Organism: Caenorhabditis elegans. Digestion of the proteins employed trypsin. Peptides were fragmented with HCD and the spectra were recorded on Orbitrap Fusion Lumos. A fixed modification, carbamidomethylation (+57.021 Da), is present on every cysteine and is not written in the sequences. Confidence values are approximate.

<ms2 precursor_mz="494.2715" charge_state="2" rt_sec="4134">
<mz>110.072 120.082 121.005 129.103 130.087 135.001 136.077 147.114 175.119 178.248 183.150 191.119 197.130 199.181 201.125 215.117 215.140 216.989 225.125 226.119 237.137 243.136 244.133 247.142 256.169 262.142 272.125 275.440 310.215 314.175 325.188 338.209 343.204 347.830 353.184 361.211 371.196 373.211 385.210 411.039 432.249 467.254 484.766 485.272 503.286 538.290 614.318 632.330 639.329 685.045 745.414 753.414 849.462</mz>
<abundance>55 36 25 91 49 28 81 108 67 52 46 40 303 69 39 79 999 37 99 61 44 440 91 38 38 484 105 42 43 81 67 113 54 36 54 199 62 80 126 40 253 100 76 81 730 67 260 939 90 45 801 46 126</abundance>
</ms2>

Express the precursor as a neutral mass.
Taking the proton mass 1.00728 off the m/z and then multiplying by 2 gives 986.528 Da.

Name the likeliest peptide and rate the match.
EIIEAAVDK
Estimated confidence: 99%
Other contenders: none found

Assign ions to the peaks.
129.103 is y1-18 | 130.087 is y1-17 | 147.114 is y1 | 215.140 is a2 | 225.125 is b2-18 | 243.136 is b2 | 244.133 is y2-18 | 262.142 is y2 | 272.125 is EAA internal | 314.175 is IEA internal | 338.209 is b3-18 | 343.204 is y3-18 | 361.211 is y3 | 371.196 is EAAV internal | 373.211 is y7^2 | 385.210 is IEAA internal | 432.249 is y4 | 467.254 is b4-18 | 485.272 is p-18^2 | 503.286 is y5 | 538.290 is b5-18 | 614.318 is y6-18 | 632.330 is y6 | 745.414 is y7

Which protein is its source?
MYG1 protein C27H6.8 (C27H6.8, O17606), residues 200 to 208.